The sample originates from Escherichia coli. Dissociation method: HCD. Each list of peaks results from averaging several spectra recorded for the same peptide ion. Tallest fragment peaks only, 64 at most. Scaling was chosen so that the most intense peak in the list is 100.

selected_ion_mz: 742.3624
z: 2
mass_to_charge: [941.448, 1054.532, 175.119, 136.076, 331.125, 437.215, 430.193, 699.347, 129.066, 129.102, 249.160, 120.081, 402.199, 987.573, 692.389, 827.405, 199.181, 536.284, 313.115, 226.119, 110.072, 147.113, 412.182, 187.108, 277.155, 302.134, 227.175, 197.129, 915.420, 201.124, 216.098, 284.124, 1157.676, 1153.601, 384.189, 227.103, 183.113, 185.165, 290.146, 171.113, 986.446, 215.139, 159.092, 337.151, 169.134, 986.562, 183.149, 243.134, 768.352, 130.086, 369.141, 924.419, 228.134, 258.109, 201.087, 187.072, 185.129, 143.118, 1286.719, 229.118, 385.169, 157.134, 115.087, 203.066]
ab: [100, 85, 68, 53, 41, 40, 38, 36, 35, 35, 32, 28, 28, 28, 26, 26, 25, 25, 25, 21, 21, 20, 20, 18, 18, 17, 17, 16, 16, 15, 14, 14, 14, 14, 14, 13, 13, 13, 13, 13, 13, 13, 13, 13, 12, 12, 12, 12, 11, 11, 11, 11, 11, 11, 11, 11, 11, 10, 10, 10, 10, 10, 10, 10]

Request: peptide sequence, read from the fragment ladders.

The precursor at m/z 742.3624 with charge 2+ has a neutral mass of 1482.710 Da.

The y series is read from the C-terminus and starts from water plus a proton (19.018):
y1 175.119: +156.101 = R
y2 290.146: +115.027 = D
y3 437.215: +147.069 = F
y4 536.284: +99.069 = V
y5 699.347: +163.063 = Y
y6 827.405: +128.058 = Q
y7 941.448: +114.043 = N
y8 1054.532: +113.084 = L/I
y9 1153.601: +99.069 = V
Remaining mass between the last y ion and MH+: 330.12 = unidentified residues

b series, read from the N-terminus, starting from a proton (1.007):
b ion 129.066: +128.059 = possibly Q, or A + G (order not shown)
b ion 216.098: +87.032 = S
b ion 331.125: +115.027 = D
b ion 430.193: +99.068 = V

The steps fix <gap 128.059>SDVLNQYVFDR, where a mass stands for residues that they leave open. Each L may be isoleucine.

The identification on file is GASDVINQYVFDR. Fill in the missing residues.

128.059 Da is GA, whose residues add up to 128.059.
Calculated mass 1482.710 Da; observed 1482.710 Da.

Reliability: 0.99
Identified fragments:
941.448	y7
1054.532	y8
175.119	y1
136.076	immonium Y
331.125	b4
437.215	y3
430.193	b5
699.347	y5
129.066	b2
120.081	immonium F
402.199	a5
827.405	y6
536.284	y4
313.115	b4-H2O
412.182	b5-H2O
302.134	int SDV
216.098	b3
284.124	int SDV-H2O
1153.601	y9
290.146	y2
768.352	b8-NH3
924.419	y7-NH3
228.134	int IN
203.066	int SD